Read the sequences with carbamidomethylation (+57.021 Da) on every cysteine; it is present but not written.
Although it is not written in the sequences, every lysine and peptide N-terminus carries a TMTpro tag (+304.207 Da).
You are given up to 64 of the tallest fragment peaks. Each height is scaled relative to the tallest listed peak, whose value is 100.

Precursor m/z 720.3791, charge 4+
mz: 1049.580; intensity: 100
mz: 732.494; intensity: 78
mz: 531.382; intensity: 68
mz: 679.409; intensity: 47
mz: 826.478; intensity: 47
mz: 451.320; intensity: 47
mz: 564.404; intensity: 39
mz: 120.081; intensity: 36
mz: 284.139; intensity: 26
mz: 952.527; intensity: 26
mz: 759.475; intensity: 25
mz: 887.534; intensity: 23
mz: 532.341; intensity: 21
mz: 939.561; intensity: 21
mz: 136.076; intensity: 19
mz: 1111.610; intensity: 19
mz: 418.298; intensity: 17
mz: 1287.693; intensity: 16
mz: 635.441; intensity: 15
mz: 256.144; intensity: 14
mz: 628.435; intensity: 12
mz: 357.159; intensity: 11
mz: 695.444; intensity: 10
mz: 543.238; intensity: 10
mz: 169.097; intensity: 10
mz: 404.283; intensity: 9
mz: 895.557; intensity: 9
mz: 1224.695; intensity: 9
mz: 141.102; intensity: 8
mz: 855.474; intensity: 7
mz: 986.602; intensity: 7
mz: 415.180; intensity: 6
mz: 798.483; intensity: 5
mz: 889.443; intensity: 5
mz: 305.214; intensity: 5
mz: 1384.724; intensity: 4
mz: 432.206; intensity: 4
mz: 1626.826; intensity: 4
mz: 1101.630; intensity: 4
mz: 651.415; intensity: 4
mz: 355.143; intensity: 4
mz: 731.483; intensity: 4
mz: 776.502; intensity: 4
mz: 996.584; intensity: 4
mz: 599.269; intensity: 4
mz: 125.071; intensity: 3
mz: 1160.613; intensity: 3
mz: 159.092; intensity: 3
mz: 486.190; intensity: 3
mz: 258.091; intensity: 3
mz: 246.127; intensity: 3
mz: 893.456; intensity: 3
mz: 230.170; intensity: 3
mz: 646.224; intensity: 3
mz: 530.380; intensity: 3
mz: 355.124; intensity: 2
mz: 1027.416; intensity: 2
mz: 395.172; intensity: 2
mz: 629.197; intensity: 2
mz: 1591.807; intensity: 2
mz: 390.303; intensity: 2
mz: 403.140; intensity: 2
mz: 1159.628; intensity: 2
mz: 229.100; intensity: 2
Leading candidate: LLPMQVDGEPWMQPPCMIK (99%)
Modifications: only the fixed ones | Precursor error: -1.3 ppm | Explained intensity: 55% | Bonds covered: 14 of 18 | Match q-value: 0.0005 | Organism: Rattus norvegicus | Observed mass: 2877.487 Da | Order taken from the database: G8-E9, P10-Q13
What each peak is: 451.320: y_1; 564.404: y_2; 695.444: y_3; 855.474: y_4; 952.527: y_5; 1049.580: y_6; 1591.807: y_10; 889.443: y_12^2; 418.298: b_1; 531.382: b_2; 628.435: b_3; 759.475: b_4; 887.534: b_5; 986.602: b_6; 1101.630: b_7; 1287.693: b_9; 1160.613: y_7-NH3; 390.303: a_1; 731.483: a_4; 229.100: internal-PM; 256.144: internal-PW-CO; 258.091: internal-PC; 284.139: internal-PW; 355.143: internal-PPC; 357.159: internal-PMQ; 415.180: internal-PWM; 543.238: internal-PWMQ; 599.269: internal-PPCMI; 159.092: immonium W; 305.214: tag ion

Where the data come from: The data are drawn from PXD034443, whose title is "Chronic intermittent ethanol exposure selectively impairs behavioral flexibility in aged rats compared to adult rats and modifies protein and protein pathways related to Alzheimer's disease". Taxonomy: Rattus norvegicus. Conditions of this sample: material: hippocampus; time: aged (70 weeks old at start); tmt mix: ethanol gavage and water gavage rats; fraction: 14. Digestion enzyme: trypsin. The measurements were made on Q Exactive HF.